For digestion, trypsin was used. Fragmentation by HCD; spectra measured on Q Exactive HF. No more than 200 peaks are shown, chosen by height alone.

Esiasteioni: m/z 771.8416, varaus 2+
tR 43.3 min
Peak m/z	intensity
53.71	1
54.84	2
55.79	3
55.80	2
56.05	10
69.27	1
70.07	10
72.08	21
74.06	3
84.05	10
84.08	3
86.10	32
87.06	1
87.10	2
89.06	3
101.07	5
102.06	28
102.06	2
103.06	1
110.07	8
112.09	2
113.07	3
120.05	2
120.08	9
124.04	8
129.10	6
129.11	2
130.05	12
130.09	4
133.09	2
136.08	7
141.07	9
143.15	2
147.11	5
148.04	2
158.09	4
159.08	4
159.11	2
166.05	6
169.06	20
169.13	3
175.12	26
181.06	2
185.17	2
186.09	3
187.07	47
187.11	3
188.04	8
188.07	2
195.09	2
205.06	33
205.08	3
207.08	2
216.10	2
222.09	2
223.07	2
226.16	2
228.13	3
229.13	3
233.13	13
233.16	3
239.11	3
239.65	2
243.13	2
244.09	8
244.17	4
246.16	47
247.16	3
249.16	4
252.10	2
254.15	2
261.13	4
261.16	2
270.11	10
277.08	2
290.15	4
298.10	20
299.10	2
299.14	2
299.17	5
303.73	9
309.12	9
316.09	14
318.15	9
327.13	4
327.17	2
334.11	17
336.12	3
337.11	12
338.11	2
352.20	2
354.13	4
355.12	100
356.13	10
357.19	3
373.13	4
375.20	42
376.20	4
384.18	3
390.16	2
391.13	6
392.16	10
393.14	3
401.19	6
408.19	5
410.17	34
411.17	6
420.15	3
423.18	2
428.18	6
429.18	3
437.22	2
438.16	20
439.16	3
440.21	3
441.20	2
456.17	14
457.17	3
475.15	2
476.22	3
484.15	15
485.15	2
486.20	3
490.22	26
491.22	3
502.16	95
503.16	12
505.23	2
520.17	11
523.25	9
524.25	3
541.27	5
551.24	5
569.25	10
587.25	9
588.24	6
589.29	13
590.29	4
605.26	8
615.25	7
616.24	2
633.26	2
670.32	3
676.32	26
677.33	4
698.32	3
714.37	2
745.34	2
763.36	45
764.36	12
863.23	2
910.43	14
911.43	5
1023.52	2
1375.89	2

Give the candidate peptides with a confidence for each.
* EGEGM[Oxidation]IFSSVDEAR | 99%

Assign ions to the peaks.
175.12: y1 +R; 246.16: y2 +A; 375.20: y3 +E; 490.22: y4 +D; 589.29: y5 +V; 676.32: y6 +S; 763.36: y7 +S; 910.43: y8 +F; 1023.52: y9 +I; 187.07: b2 +EG; 373.13: b4 +EG; 520.17: b5 +M[Oxidation]; 158.09: y1-NH3; 229.13: y2-NH3; 357.19: y3-H2O; 745.34: y7-H2O; 698.32: y13-H2O²⁺; 169.06: b2-H2O; 298.10: b3-H2O; 355.12: b4-H2O; 456.17: b5-CH4SO; 502.16: b5-H2O; 569.25: b6-CH4SO; 615.25: b6-H2O; 102.06: a1; 159.08: a2; 159.11: int. SV-CO; 187.11: int. SV; 205.06: int. GM[Oxidation]; 233.13: int. M[Oxidation]I-CO; 233.16: int. IF-CO; 244.09: int. GEG; 261.13: int. M[Oxidation]I; 261.16: int. IF; 316.09: int. EGM[Oxidation]-H2O; 318.15: int. GM[Oxidation]I; 334.11: int. EGM[Oxidation]; 391.13: int. GEGM[Oxidation]; 408.19: int. M[Oxidation]IF; 72.08: V immonium; 84.05: E-H2O immonium; 86.10: L/I immonium; 112.09: R-NH3 immonium; 120.08: F immonium; 129.11: R immonium; 87.10: L/I immonium 13C; 188.07: b2 13C; 247.16: y2 13C; 299.10: b3-H2O 13C; 356.13: b4-H2O 13C; 376.20: y3 13C; 457.17: b5-CH4SO 13C; 491.22: y4 13C; 503.16: b5-H2O 13C; 590.29: y5 13C; 677.33: y6 13C; 764.36: y7 13C; 911.43: y8 13C

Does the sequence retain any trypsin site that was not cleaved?
No site was missed.

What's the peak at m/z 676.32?
Ion y6 is the peak at m/z 676.32: the last 6 residues (SVDEAR), charge 1+.

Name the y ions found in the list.
y1, y2, y3, y4, y5, y6, y7, y8 and y9.

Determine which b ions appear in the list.
b2, b4 and b5.